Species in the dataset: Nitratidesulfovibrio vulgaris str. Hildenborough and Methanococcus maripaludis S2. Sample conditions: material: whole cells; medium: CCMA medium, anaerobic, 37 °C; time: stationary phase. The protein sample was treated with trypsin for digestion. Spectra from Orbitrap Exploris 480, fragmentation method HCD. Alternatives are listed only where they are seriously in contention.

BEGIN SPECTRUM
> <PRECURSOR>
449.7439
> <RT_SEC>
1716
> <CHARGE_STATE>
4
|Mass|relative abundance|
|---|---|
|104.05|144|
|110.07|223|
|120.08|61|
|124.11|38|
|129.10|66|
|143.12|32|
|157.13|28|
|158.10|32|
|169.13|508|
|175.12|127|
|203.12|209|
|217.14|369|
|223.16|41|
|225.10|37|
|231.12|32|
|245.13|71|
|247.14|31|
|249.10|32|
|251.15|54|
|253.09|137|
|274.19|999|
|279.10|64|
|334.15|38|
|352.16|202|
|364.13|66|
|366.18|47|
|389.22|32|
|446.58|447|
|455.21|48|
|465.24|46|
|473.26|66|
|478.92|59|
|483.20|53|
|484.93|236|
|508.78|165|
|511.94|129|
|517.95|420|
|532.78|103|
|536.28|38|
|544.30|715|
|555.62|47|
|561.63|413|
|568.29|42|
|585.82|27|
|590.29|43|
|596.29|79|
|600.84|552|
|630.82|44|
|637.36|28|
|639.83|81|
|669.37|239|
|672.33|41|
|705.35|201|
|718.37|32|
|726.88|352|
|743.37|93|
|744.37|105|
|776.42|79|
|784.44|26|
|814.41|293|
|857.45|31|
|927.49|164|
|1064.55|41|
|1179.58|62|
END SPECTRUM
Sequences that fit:
#1 LMVDHLAAALSERDVR | 0.99
Molecular formula: C76H130N24O24S | Mass error: +3.0 ppm | Bond coverage: 10 of 15 | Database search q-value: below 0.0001 | Protein match: Metallo-beta-lactamase family protein (DVU_2014, Q72AI0) | Order not shown by the fragments: A8-R13
Peak annotations: y1 at 175.12; y2 at 274.19; y3 at 389.22; y9(2+) at 508.78; y10(2+) at 544.30; y11(2+) at 600.84; y12(2+) at 669.37; y12(3+) at 446.58; y13(2+) at 726.88; y13(3+) at 484.93; y14(2+) at 776.42; y14(3+) at 517.95; y15(3+) at 561.63; b2 at 245.13; b5 at 596.29; y6-NH3 at 744.37; y7-NH3 at 857.45; y13-NH3(2+) at 718.37; a2 at 217.14; a5 at 568.29; internal MV-CO at 203.12; internal HL-CO at 223.16; internal DH-CO at 225.10; internal MV at 231.12; internal HL at 251.15; internal DH at 253.09; internal VDH at 352.16; internal DHL at 366.18; internal VDHL at 465.24; internal MVDH at 483.20; imm(M) at 104.05; imm(H) at 110.07